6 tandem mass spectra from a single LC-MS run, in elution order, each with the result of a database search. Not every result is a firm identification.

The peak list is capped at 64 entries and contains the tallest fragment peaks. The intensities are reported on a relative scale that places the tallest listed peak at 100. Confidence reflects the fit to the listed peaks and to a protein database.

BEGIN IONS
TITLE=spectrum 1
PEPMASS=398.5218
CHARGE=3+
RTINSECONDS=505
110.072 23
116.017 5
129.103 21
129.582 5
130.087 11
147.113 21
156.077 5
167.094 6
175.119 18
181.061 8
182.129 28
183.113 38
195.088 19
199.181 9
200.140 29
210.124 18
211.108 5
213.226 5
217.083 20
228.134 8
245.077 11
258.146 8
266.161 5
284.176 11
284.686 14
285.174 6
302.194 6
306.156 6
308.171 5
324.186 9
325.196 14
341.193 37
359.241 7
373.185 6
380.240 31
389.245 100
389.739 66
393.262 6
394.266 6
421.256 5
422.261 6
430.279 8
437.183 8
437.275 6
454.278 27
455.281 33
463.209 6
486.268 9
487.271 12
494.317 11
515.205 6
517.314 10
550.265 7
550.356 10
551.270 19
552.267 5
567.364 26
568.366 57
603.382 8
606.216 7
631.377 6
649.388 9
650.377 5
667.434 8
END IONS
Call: RC(cam)EC(cam)ASAALR
Confidence: 0.90
Also possible: none
Mods: carbamidomethylation on C2 and carbamidomethylation on C4
Molecular formula: C45H80N18O16S2
Calculated monoisotopic mass: 1192.5441 Da
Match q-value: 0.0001
Matched peaks:
mz,ion
175.119,y1
359.241,y3
430.279,y4
517.314,y5
606.216,b4

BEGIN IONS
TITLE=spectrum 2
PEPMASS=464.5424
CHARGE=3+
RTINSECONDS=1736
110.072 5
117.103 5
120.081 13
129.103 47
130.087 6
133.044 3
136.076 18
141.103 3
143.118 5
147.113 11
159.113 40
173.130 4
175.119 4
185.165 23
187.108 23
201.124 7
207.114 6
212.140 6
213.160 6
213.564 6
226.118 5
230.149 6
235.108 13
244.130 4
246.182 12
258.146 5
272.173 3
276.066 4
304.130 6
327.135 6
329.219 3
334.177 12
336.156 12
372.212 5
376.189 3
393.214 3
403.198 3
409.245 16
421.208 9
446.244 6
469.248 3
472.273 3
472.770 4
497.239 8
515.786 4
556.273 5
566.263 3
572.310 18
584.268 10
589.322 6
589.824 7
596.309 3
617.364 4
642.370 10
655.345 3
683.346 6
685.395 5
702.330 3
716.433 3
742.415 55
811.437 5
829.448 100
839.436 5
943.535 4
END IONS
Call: VC(cam)DLMAHMASKE
Confidence: 0.60
Also possible: none
Matched peaks:
mz,ion
110.072,immonium H
133.044,immonium C(cam)
258.146,y2-H2O
702.330,y6

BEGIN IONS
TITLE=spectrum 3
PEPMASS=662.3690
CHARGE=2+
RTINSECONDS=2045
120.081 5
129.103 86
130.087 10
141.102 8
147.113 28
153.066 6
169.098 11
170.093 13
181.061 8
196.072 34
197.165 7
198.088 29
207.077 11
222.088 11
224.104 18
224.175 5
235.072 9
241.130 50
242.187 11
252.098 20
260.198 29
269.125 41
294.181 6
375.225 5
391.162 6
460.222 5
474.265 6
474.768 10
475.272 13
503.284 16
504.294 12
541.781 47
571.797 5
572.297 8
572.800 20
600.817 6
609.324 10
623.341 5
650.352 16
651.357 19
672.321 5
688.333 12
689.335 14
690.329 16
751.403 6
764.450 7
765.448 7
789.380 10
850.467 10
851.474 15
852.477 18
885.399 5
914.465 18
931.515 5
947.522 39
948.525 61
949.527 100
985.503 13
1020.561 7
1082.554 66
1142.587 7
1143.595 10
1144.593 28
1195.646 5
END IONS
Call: KLPAYQTEVFK
Confidence: 0.99
Also possible: none
Mods: none
Molecular formula: C63H98N14O17
Calculated monoisotopic mass: 1322.7234 Da
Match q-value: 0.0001
Matched peaks:
mz,ion
120.081,immonium F
129.103,y1-H2O
130.087,y1-NH3
147.113,y1
224.175,b2-H2O
242.187,b2
294.181,y2
541.781,y9²⁺
623.341,y5
751.403,y6
914.465,y7
985.503,y8
1082.554,y9
1195.646,y10

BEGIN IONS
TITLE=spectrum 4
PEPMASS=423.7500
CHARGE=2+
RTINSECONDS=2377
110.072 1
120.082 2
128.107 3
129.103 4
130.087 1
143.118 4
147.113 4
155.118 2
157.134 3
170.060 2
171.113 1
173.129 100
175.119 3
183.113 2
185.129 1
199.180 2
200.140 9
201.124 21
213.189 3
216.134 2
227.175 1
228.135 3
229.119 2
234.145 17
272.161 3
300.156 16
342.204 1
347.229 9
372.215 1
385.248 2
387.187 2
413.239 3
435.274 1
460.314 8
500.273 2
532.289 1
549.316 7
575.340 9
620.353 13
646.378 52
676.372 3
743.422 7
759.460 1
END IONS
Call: SLADIISK
Confidence: 0.99
Also possible: none
Mods: none
Molecular formula: C37H67N9O13
Calculated monoisotopic mass: 845.4858 Da
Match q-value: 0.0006
Matched peaks:
mz,ion
129.103,y1-H2O
130.087,y1-NH3
147.113,y1
157.134,internal-LA-CO
173.129,a2
183.113,b2-H2O
185.129,internal-LA
199.180,internal-II-CO
201.124,b2
216.134,y2-H2O
227.175,internal-II
229.119,internal-DI
234.145,y2
272.161,b3
300.156,internal-LAD
342.204,internal-DII
347.229,y3
387.187,b4
413.239,internal-LADI
460.314,y4
500.273,b5
575.340,y5
646.378,y6
759.460,y7

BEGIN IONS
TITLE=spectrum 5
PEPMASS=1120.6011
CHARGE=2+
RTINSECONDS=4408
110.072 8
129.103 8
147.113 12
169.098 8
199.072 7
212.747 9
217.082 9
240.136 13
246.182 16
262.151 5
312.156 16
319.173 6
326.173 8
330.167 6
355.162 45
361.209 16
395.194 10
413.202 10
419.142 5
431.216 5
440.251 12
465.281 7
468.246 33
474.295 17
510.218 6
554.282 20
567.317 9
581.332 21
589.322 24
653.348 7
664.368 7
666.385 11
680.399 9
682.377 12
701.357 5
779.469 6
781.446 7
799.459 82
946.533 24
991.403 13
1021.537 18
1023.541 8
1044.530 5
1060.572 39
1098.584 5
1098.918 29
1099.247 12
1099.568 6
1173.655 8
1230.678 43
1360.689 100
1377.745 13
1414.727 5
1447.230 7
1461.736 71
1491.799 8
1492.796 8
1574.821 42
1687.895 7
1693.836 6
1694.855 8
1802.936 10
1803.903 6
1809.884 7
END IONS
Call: VVPAADIITPNQFEAELLSGR
Confidence: 0.90
Also possible: none
Mods: none
Molecular formula: C100H162N26O32
Calculated monoisotopic mass: 2239.1848 Da
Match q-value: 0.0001
Matched peaks:
mz,ion
240.136,internal-PAA
319.173,y3
355.162,internal-PAAD
468.246,internal-PAADI
581.332,internal-PAADII
666.385,b7
779.469,b8
1021.537,y9
1360.689,y12
1461.736,y13
1574.821,y14
1687.895,y15
1802.936,y16
Looks chimeric with: ESLTDSDNFGINFPIDLDVK, 2+, precursor 1120.05. Ions: y1 147.113, b2 217.082, y2 246.182, b3 330.167, y3 361.209, b4 431.216, y4 474.295, y5 589.322, y7 799.459, y8 946.533, y9 1060.572, y10 1173.655, y11 1230.678, y12 1377.745

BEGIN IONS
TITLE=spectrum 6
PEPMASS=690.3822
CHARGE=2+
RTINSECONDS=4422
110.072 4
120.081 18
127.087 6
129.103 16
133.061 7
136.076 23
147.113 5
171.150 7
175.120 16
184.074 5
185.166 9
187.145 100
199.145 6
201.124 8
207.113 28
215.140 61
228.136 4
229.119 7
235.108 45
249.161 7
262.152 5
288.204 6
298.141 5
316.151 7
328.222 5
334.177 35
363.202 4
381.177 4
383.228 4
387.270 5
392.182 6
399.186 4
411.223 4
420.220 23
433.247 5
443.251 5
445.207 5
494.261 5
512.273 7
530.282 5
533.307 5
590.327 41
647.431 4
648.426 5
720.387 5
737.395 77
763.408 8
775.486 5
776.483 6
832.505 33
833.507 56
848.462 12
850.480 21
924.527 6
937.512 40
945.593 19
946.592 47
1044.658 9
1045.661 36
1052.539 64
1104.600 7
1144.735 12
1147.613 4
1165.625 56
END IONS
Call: TLLDSIFGIGTSR
Confidence: 0.99
Also possible: none
Mods: none
Molecular formula: C61H102N16O20
Calculated monoisotopic mass: 1378.7456 Da
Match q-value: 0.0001
Matched peaks:
mz,ion
120.081,immonium F
175.120,y1
187.145,a2
201.124,internal-SI
215.140,b2
228.136,internal-GIG
229.119,internal-LD
262.152,y2
298.141,internal-LDS-H2O
316.151,internal-LDS
328.222,b3
363.202,y3
420.220,y4
443.251,b4
512.273,b5-H2O
530.282,b5
533.307,y5
590.327,y6
737.395,y7
850.480,y8
937.512,y9
1052.539,y10
1147.613,y11-H2O
1165.625,y11
Looks chimeric with: AYVVLGQFLVLR, 2+, precursor 689.42. Ions: b2 235.108, y2 288.204, b3 334.177, y3 387.270, b4 433.247, y6 775.486, y7 832.505, y8 945.593, y9 1044.658

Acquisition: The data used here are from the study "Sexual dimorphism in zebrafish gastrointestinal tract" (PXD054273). The sample derives from Danio rerio. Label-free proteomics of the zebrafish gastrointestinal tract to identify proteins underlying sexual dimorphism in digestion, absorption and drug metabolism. Sample conditions: material: gastrointestinal tract. The digesting enzyme was trypsin. Instrument = Q Exactive HF; fragmentation = HCD.